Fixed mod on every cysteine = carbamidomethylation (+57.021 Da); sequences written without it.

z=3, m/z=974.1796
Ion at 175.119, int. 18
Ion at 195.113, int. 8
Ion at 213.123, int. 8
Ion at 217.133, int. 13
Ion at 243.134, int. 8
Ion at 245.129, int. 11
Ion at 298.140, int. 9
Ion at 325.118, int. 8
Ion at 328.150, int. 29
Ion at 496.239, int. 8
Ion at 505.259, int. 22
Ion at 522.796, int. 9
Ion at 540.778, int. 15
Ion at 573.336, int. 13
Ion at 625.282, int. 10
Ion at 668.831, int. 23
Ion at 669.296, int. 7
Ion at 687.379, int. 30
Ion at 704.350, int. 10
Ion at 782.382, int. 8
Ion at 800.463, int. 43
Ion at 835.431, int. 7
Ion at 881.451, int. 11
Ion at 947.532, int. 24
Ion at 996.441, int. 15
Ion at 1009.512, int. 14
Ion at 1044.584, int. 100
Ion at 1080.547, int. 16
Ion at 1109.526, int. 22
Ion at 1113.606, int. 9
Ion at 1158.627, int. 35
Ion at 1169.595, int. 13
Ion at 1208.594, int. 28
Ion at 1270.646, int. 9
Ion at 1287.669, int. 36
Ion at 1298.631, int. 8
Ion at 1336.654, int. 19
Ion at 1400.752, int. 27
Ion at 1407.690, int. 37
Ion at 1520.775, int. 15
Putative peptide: (+42.01)-LGDPAEYAHLVQAIIENPFLNGEVIR
ID confidence: confident
Precursor error: +1.3 ppm | Backbone bonds with an ion: 18 of 25 | Source protein: 3-hydroxyacyl-CoA dehydrogenase type-2 (HSD17B10, Q99714) | Residues: 227-252 | Order not fixed by the main ion series: L1-G2, P4-A5, Y7-H9, G22-I25
Matched peaks: 175.12 (y1+), 573.34 (y5+), 687.38 (y6+), 800.46 (y7+), 947.53 (y8+), 1044.58 (y9+), 522.80 (y9++), 1158.63 (y10+), 1287.67 (y11+), 1400.75 (y12+), 213.12 (b2+), 328.15 (b3+), 496.24 (b5+), 625.28 (b6+), 996.44 (b9+), 1109.53 (b10+), 1208.59 (b11+), 1336.65 (b12+), 668.83 (b12++), 1407.69 (b13+), 704.35 (b13++), 1520.78 (b14+), 1270.65 (y11-NH3+), 195.11 (b2-H2O+), 217.13 (int. PF-CO), 243.13 (int. IE), 245.13 (int. PF), 298.14 (int. PAE), 669.30 (int. PAEYAH)

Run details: The sample was prepared from Homo sapiens. Sample details: clinical group: histologically normal; time: fetal; material: heart; extract: SDS-PAGE gel protein fractionation; method: gel fractionation, LTQ Orbitrap Velos; fraction: 20. Digestion: trypsin. Which fragmentation method? HCD.